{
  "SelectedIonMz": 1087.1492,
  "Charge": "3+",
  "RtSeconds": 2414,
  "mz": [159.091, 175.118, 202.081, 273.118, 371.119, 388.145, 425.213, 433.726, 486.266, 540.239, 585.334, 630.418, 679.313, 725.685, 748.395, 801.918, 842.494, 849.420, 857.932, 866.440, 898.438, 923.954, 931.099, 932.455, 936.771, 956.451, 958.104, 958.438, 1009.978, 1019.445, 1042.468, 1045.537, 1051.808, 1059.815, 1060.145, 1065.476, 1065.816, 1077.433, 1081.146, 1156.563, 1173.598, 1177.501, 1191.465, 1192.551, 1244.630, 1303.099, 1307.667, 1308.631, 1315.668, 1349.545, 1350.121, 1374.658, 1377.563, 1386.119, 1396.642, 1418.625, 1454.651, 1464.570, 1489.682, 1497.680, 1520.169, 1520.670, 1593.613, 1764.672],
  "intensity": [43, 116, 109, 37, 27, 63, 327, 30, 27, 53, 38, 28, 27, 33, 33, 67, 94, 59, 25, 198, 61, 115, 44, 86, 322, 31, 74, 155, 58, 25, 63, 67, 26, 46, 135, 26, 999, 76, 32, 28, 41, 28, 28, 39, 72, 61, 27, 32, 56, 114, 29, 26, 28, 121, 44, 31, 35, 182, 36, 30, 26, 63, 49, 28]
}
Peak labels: 175.118 y1 | 425.213 y3 | 540.239 y4 | 866.440 y7 | 433.726 y7 2+ | 898.438 y16 2+ | 202.081 b2 | 273.118 b3 | 388.145 b4 | 1177.501 b10 | 1349.545 b12 | 1464.570 b13 | 1593.613 b14 | 1764.672 b16 | 679.313 y5-NH3 | 849.420 y7-NH3 | 1308.631 y11-NH3 | 1520.670 y27-H2O 2+ | 371.119 b4-NH3 | 1065.816 precursor-CH4SO 3+ | 1081.146 precursor-H2O 3+ | 159.091 immonium W
Call: SNADWGNFERGDDEGNVAAQLM(+15.99)GIRDYSR (fairly confident)
PTMs: oxidation on M22; Elemental formula: C135H203N43O50S; Calculated mass: 3258.4385 Da; Precursor mass error: -3.9 ppm; Cleavages seen: 12 of 28; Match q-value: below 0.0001; Protein match: RagB/SusD domain protein (Fjoh_1561, A5FJL9); Position in protein: 285-313; Organism: Flavobacterium johnsoniae; Observed mass: 3258.426 Da; Order taken from the database: S1-N2, W5-R10, G11-D12, G15-N16, V17-M22, G23-R25, Y27-S28

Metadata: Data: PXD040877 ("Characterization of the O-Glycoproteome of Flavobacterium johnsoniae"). The sample was taken from Flavobacterium johnsoniae UW101. Experimental condition: strain: UW101; extract: SDS-PAGE gel bands, trypsin digest. Digestion protease: trypsin. Recorded on Orbitrap Fusion Lumos.